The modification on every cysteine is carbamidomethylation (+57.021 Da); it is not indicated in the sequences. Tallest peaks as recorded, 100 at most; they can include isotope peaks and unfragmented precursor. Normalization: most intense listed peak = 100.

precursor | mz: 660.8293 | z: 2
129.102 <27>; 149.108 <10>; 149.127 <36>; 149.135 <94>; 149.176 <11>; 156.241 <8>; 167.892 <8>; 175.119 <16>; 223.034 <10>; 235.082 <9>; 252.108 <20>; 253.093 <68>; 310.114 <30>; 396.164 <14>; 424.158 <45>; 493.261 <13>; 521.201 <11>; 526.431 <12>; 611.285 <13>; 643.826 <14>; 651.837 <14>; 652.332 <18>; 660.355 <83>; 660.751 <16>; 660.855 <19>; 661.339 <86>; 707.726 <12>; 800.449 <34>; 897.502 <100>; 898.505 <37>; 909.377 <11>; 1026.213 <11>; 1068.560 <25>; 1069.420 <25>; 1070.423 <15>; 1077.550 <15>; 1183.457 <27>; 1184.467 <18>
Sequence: DHGNPPPLTGTSK, 90%
Elemental formula: C56H89N17O20
Protein match: Kremen protein 1 (KREMEN1, Q96MU8)
Position in protein: 125-137
Species: Homo sapiens
Precursor neutral mass: 1319.644 Da
Residues the ladder does not order: D1-H2, P6-L8, T9-K13
Fragment annotation:
129.102	y1-H2O+
235.082	b2-H2O+
253.093	b2+
310.114	b3+
396.164	a4+
424.158	b4+
493.261	y5+
800.449	y8+
897.502	y9+
898.505	y9+ 13C
1068.560	y11+

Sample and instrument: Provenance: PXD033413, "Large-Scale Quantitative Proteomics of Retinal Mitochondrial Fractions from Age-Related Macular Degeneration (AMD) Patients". In terms of species, the sample is from Homo sapiens. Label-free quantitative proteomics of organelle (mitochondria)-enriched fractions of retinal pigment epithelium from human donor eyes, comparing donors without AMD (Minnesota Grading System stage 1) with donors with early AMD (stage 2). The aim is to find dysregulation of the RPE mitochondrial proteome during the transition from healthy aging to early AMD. Sample conditions: material: retinal pigment epithelium, organelle-enriched fraction; clinical group: early AMD (Minnesota Grading System stage 2). For digestion, trypsin was used. Spectra from Orbitrap Fusion Lumos.